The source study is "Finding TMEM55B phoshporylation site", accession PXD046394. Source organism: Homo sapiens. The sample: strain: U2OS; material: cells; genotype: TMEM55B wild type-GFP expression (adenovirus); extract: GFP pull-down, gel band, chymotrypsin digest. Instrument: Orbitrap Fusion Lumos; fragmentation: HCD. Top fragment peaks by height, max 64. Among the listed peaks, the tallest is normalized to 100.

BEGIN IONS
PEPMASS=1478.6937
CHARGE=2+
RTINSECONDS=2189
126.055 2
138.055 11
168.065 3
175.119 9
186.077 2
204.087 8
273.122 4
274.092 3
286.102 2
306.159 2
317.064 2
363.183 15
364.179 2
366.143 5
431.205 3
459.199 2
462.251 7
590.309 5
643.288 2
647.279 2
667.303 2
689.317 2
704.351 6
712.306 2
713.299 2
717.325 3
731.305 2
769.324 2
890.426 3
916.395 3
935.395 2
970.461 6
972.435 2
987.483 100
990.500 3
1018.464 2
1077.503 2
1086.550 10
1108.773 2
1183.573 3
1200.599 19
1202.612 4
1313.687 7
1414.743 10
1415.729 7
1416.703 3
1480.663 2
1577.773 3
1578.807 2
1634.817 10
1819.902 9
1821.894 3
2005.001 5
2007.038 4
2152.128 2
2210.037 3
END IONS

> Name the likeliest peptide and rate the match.
- ASNWSTTGFGQGQGYTINVPWNQVGMR - very strong

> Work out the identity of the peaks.
y1 175.12
y2 306.16
y3 363.18
y4 462.25
y5 590.31
y6 704.35
y7 890.43
y8 987.48
y9 1086.55
y10 1200.60
y11 1313.69
y12 1414.74
y13 1577.77
y14 1634.82
y16 1819.90
y18 2005.00
b3 273.12
b4 459.20
b6 647.28
y8-NH3 970.46
y10-NH3 1183.57
b7-NH3 731.31
b9-NH3 935.40
a4 431.21

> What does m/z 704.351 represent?
The signal at m/z 704.351 corresponds to y6, namely the last 6 residues (NQVGMR), charge 1+.

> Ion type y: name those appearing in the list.
y1, y2, y3, y4, y5, y6, y7, y8, y9, y10, y11, y12, y13, y14, y16 and y18.

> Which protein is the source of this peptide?
Protein deacetylase HDAC6 (HDAC6, Q9UBN7), residues 289 to 315.

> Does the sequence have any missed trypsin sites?
The peptide contains none.